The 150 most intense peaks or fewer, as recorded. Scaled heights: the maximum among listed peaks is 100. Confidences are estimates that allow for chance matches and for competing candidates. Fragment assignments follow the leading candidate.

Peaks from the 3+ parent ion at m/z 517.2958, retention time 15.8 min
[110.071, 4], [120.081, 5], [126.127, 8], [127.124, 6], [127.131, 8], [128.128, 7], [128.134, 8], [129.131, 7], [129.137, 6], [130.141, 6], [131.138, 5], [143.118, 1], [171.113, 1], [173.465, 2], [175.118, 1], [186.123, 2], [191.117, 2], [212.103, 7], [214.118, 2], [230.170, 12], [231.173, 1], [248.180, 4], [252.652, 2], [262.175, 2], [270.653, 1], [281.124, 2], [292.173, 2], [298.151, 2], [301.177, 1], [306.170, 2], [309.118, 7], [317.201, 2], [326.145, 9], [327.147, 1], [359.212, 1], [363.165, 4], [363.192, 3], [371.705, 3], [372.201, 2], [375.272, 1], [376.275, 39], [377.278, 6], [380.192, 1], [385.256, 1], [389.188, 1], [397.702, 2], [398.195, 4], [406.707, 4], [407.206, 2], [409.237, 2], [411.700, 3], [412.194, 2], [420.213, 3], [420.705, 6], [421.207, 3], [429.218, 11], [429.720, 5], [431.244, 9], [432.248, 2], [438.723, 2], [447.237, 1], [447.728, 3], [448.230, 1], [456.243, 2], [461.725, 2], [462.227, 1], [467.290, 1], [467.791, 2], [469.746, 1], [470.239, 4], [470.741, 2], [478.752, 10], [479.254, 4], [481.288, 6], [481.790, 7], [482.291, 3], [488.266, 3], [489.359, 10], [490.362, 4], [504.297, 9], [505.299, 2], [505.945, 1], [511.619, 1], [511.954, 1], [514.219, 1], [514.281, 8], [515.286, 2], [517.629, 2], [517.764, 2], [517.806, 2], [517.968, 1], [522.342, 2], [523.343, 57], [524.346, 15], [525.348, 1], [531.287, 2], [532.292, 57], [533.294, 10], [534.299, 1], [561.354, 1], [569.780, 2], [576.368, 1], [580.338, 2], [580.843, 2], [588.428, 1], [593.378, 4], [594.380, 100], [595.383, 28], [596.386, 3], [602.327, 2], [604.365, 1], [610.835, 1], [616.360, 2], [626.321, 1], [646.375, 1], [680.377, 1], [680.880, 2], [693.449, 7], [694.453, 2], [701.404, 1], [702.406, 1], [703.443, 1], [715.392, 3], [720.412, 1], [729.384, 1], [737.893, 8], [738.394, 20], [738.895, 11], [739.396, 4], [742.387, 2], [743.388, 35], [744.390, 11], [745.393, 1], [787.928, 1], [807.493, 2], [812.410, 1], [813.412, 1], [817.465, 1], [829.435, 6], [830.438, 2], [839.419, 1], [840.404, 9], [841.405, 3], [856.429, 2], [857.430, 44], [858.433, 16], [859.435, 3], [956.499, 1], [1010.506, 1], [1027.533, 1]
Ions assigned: 120.081 [immonium F], 126.127 [reporter ion], 127.124 [reporter ion], 127.131 [reporter ion], 128.128 [reporter ion], 128.134 [reporter ion], 129.131 [reporter ion], 129.137 [reporter ion], 130.141 [reporter ion], 131.138 [reporter ion], 143.118 [internal VA-28], 171.113 [internal VA], 186.123 [internal NV-28], 212.103 [internal PN], 214.118 [internal NV], 230.170 [cleaved tag], 231.173 [cleaved tag iso1], 262.175 [y2(2+)], 317.201 [b1], 326.145 [internal PNN], 327.147 [internal PNN iso1], 376.275 [y1], 377.278 [y1 iso1], 431.244 [b2], 432.248 [b2 iso1], 504.297 [a3], 505.299 [a3 iso1], 511.619 [p-17(3+)], 511.954 [p-17(3+) iso1], 514.281 [b3-18], 515.286 [b3-18 iso1], 523.343 [y2], 524.346 [y2 iso1], 525.348 [y2 iso2], 532.292 [b3], 533.294 [b3 iso1], 534.299 [b3 iso2], 576.368 [y3-18], 594.380 [y3], 595.383 [y3 iso1], 596.386 [y3 iso2], 693.449 [y4], 694.453 [y4 iso1], 715.392 [a5], 743.388 [b5], 744.390 [b5 iso1], 745.393 [b5 iso2], 807.493 [y5], 829.435 [a6], 830.438 [a6 iso1], 839.419 [b6-18], 840.404 [b6-17], 841.405 [b6-17 iso1], 857.430 [b6], 858.433 [b6 iso1], 859.435 [b6 iso2], 956.499 [b7], 1010.506 [b8-17], 1027.533 [b8]
Candidate sequences:
- (tmt)-SNTPNNVAFK(tmt)	99%
Formula: C63[13C]8H114N16[15N]2O20 | Monoisotopic mass: 1548.8666 Da | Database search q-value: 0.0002 | Organism: Chaetomium thermophilum | Order not shown by the fragments: P4-N5

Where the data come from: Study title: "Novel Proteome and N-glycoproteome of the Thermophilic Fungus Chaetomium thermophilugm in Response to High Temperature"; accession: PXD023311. Material from Thermochaetoides thermophila was analysed. Conditions of this sample: strain: CGMCC 3.17990; material: mycelium; medium: CCM medium; time: 3 days growth; temperature: 30, 50 and 55 °C mixed in one TMT set; fraction: 14. Protease: trypsin. The mass spectrometer used was Q Exactive Plus, with HCD as the fragmentation method.